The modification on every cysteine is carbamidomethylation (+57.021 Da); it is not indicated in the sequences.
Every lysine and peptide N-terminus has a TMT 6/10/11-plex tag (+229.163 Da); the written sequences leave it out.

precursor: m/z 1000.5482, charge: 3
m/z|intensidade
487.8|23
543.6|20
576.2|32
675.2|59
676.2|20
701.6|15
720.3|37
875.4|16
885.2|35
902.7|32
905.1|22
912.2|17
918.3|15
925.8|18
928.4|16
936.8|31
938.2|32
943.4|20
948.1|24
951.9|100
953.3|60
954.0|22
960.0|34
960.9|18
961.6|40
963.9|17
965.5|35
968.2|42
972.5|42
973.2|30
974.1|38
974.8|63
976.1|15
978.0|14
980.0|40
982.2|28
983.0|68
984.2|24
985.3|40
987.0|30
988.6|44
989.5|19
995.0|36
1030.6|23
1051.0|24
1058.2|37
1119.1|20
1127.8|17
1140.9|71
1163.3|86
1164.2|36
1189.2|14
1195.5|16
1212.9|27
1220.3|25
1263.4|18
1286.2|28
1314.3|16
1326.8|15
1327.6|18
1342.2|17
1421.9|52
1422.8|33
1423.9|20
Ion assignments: no ion series assigned
Peptide call: no confident match

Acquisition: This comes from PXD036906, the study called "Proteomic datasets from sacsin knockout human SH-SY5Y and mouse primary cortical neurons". Species of origin: Mus musculus. The protease here was trypsin. Fragmentation was carried out by CID. Fragments were measured at unit resolution, so match them within 0.5 m/z.